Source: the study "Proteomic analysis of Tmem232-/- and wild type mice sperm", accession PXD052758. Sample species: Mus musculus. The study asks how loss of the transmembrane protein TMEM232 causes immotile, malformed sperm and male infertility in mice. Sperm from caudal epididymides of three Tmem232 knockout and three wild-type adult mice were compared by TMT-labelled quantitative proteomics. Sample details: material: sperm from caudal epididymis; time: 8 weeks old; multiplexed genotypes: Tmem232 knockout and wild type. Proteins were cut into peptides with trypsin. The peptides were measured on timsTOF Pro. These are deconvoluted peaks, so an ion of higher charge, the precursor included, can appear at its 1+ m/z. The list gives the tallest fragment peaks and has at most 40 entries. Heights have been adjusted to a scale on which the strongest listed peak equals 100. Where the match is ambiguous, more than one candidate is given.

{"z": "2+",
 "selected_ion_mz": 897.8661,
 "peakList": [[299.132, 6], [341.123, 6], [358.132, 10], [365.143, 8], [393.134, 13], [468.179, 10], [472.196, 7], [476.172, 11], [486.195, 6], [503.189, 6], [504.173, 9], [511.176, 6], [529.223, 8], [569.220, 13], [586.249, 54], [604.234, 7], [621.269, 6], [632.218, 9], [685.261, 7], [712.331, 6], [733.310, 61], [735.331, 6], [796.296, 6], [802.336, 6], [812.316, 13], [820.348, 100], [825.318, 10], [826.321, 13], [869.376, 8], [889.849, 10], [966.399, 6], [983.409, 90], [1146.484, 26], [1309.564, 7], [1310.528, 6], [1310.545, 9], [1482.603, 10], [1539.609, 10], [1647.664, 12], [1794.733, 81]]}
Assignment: GAQGGDYYYSFGGC[+57.0215]HR
Conf.: very likely, 90%
Chemical formula: C78H103N23O25S; Calculated mass: 1793.7216 Da; Matched intensity: 72%; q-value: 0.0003; From protein: Sulfiredoxin-1 (Srxn1, Q9D975); Location: 85-100; Residues the ladder does not order: G1-D6, G13-R16
Annotated peaks:
820.348 → y7+
983.409 → y8+
1794.733 → precursor+
733.310 → y6+
586.249 → y5+
1146.484 → y9+
569.220 → y5-NH3+
812.316 → b8+
468.179 → b6-H2O+
825.318 → y14-NH3++
358.132 → int QGGD
529.223 → y4+
1309.564 → y10+
802.336 → y7-H2O+
486.195 → b6+
966.399 → y8-NH3+